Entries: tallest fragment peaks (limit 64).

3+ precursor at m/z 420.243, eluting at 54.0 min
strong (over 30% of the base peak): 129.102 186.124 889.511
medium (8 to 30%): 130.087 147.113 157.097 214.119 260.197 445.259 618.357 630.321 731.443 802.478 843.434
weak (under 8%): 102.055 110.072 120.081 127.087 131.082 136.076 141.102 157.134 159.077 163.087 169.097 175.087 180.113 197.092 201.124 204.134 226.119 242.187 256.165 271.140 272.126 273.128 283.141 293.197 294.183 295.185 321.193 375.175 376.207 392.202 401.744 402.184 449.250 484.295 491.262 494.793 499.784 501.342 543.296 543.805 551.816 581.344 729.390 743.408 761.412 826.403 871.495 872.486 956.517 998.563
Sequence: GVNVSALSRDIK, very strong
Modifications: none; Elemental formula: C53H95N17O18; Cleavages seen: 8 of 11; Protein's organism: Mus musculus; Observed mass: 1257.707 Da
Peak identities: 129.102: a2; 186.124: VN-CO internal; 889.511: y8; 147.113: y1; 260.197: y2; 157.097: b2; 214.119: VN internal; 802.478: y7; 130.087: y1-NH3; 731.443: y6; 445.259: y8(2+); 618.357: y5; 551.816: y10(2+); 271.140: b3; 494.793: y9(2+); 872.486: y8-NH3; 201.124: LS internal; 871.495: y8-H2O; 131.082: SA-CO internal; 159.077: SA internal; 242.187: y2-H2O; 401.744: y7(2+); 491.262: b10-H2O(2+)

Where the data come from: Source species: Mus musculus. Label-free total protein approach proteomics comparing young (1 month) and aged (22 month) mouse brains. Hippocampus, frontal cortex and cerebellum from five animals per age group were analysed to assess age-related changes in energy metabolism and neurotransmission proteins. The sample: strain: C57BL/10J; extract: SDS lysate, MED FASP LysC and trypsin digest. The protein sample was treated with trypsin for digestion. Which instrument and fragmentation? Q Exactive HF and HCD.